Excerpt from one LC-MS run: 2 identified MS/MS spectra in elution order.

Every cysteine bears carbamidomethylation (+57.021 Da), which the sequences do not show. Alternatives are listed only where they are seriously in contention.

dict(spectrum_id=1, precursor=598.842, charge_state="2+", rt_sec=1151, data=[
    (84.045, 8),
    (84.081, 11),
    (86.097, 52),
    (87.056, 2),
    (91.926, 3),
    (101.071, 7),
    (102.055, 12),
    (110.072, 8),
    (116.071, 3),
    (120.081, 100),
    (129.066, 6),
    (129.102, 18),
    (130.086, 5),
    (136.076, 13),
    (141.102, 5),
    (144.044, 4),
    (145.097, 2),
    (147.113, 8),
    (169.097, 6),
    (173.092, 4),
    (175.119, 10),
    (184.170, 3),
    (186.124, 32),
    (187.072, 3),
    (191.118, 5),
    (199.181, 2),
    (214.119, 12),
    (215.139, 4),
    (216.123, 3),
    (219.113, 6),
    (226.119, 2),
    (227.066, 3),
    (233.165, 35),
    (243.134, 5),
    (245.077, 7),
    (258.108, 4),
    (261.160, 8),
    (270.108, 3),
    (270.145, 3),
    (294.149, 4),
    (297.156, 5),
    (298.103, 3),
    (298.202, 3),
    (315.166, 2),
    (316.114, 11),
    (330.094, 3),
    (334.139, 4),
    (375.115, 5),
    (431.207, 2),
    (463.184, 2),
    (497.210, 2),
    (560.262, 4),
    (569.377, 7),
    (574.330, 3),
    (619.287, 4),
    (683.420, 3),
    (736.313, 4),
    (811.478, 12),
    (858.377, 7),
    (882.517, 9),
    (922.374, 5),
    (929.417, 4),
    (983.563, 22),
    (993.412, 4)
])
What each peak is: y1 +R (175.119), y5 (569.377), y6 +N (683.420), y8 +GA (811.478), y9 +A (882.517), y10 +T (983.563), b2 +NV (214.119), b3 +T (315.166), b3-H2O (297.156), a1 (87.056), a2 (186.124), Imm-L/I (86.097)
Shortlist:
1. NVTAGANPIALR: 0.85
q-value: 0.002
Organism: Coprothermobacter proteolyticus
Order not shown by the fragments: N1-V2, G5-A6, P8-L11

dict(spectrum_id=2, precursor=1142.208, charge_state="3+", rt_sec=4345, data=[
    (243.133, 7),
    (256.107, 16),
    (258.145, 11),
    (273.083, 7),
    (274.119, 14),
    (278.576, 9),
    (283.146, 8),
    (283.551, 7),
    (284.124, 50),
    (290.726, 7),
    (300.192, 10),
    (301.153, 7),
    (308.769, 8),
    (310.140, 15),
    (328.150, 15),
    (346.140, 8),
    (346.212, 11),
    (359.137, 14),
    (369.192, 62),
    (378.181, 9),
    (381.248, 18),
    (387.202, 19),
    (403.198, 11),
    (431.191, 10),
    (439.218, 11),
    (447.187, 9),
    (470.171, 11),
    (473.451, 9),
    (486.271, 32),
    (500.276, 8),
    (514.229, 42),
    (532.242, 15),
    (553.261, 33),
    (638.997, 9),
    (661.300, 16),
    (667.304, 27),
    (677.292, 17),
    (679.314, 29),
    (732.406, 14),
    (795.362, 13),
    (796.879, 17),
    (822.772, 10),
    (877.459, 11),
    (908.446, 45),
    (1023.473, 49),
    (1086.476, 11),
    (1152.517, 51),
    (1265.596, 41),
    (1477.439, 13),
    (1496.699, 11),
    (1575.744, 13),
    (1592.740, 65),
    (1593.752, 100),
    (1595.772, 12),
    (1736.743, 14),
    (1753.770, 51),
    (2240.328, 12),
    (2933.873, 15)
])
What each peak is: y3 +YEK (439.218), y4 +N (553.261), y5 +N (667.304), y6 +Q (795.362), y7 +L (908.446), y8 +D (1023.473), y9 +E (1152.517), y10 +L (1265.596), y13 +PTE (1592.740), y13^2 (796.879), b2 +WS (274.119), b3 +I (387.202), b4 +V (486.271), b6 +VF (732.406), y2-H2O (258.145), b2-H2O (256.107), b3-H2O (369.192), b7-H2O (877.459), int EL (243.133), int PAD (284.124), int SIV (300.192), int PTE-H2O (310.140), int PTE (328.150), int VVF (346.212), int CPT (359.137), int PADF (431.191), int YPAD (447.187), int PADFT (532.242), y13 M+1 (1593.752)
Shortlist:
1. WSIVVFYPADFTFVCPTELEDLQNNYEK: 0.90
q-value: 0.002
Organism: Acetivibrio thermocellus
Order not shown by the fragments: W1-S2, V5-F6, Y7-C15, P16-E18, Y26-K28

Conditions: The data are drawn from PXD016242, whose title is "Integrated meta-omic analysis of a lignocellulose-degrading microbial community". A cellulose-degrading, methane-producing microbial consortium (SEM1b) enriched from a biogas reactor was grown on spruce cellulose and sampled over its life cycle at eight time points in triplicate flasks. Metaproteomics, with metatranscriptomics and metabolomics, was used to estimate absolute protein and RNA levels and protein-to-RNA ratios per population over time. Proteolytic enzyme: trypsin. Setup: Q Exactive, HCD.